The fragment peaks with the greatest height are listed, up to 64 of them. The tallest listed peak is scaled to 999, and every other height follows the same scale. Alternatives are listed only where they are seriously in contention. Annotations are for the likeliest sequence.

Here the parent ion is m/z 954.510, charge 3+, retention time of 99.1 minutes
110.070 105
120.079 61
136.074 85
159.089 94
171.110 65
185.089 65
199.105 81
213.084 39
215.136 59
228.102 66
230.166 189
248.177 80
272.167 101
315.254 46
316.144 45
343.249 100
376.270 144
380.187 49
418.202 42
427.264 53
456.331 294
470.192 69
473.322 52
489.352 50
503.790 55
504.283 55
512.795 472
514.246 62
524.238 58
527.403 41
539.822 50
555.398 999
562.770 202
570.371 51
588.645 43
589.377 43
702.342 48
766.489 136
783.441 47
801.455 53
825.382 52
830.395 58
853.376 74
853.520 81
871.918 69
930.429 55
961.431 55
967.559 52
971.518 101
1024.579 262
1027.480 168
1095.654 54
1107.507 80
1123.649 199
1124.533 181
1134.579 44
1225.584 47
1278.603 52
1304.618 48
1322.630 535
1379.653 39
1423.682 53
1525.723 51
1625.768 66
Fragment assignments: 120.079 is Imm-F, 136.074 is Imm-Y, 171.110 is int TP-CO, 199.105 is int TP, 215.136 is int IT, 230.166 is tag ion, 272.167 is y2, 315.254 is a1, 343.249 is b1, 380.187 is int PPGQ, 418.202 is y3-NH3, 456.331 is b2, 470.192 is int PNSNG, 514.246 is y8++, 527.403 is a3, 555.398 is b3, 562.770 is y9++, 766.489 is b5, 853.520 is b6, 930.429 is y7, 967.559 is b7, 1024.579 is b8, 1027.480 is y8, 1095.654 is a9, 1107.507 is y9-NH3, 1123.649 is b9, 1124.533 is y9, 1225.584 is y10, 1304.618 is y11-H2O, 1322.630 is y11, 1423.682 is y12, 1625.768 is y14
Candidate: [TMT6plex]-LIVPNSNGVITTTPTPPGQYFYPR
Conf.: 0.99
Modifications: a TMT 6/10/11-plex tag on the N-terminus
Molecular formula: C130[13C]4H206N31[15N]O37
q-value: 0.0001
Protein: Transcription factor JunB (Junb, P09450)
Residues: 90-113
Species: Mus musculus
Observed mass: 2860.508 Da
Residues the ladder does not order: P4-N5, G18-Y22, P23-R24

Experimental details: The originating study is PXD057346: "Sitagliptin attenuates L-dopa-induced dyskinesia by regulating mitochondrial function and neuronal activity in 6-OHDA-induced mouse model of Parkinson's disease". Sample source (organism): Mus musculus. Striatal proteins digested on S-Trap with trypsin/LysC, TMT 11-plex labelled, pooled, high-pH reversed-phase fractionated into 24 fractions; nanoLC on C18 with Orbitrap Exploris 240 plus FAIMS Pro (CV -45/-60), HCD MS/MS. Recorded for this sample: run type: fraction series; material: striatum; mixed conditions: vehicle + L-dopa and sitagliptin + L-dopa; fraction: fraction 01. Peptides were produced with trypsin as the protease. For these measurements the instrument was Orbitrap Exploris 240 and fragmentation was done by HCD.